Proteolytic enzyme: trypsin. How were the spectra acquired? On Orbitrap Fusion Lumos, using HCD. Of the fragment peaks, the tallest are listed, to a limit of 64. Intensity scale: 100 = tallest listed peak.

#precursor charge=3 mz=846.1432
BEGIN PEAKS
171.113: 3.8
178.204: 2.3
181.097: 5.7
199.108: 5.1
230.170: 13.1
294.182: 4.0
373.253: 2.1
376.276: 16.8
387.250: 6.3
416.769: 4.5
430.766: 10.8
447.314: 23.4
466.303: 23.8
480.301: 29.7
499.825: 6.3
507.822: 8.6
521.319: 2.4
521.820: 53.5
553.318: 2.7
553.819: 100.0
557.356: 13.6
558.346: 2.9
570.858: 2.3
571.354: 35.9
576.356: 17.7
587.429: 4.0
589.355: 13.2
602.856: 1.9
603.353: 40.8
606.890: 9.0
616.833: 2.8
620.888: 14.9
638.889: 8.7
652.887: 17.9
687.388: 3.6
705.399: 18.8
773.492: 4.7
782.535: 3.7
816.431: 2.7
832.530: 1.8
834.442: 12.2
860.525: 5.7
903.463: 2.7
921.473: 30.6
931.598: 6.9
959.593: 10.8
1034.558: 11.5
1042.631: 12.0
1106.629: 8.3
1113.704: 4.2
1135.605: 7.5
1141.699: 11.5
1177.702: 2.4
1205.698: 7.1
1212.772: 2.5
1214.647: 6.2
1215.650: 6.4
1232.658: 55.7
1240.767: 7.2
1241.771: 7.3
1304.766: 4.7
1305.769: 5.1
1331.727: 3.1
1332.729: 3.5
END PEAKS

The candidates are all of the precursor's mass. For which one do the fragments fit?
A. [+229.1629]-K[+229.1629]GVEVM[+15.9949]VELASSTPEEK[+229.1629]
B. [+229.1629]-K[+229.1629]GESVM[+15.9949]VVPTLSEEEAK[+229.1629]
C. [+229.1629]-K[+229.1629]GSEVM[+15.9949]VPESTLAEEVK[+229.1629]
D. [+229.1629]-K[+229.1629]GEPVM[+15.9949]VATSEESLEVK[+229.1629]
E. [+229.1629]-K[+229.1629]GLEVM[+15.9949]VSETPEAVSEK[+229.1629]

(B)
Tally of matched b and y ions: 2 for A, 24 for B, 13 for C, 4 for D and 2 for E.

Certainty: 99%
Matched peaks:
171.11,int PT-28
181.10,int PT-18
199.11,int PT
230.17,cleaved tag
376.28,y1
387.25,b3^2+
430.77,b4^2+
447.31,y2
480.30,b5^2+
553.82,b6^2+
558.35,y3-18
576.36,y3
587.43,b1
603.35,b7^2+
616.83,y9^2+
652.89,b8^2+
687.39,y4-18
705.40,y4
773.49,b3
816.43,y5-18
832.53,a4
834.44,y5
860.53,b4
903.46,y6-18
921.47,y6
931.60,a5
959.59,b5
1034.56,y7
1042.63,b6-64
1106.63,b6
1135.61,y8
1141.70,b7-64
1177.70,a7
1205.70,b7
1214.65,y9-18
1215.65,y9-18 iso1
1232.66,y9
1240.77,b8-64
1241.77,b8-64 iso1
1304.77,b8
1305.77,b8 iso1
1331.73,y10
1332.73,y10 iso1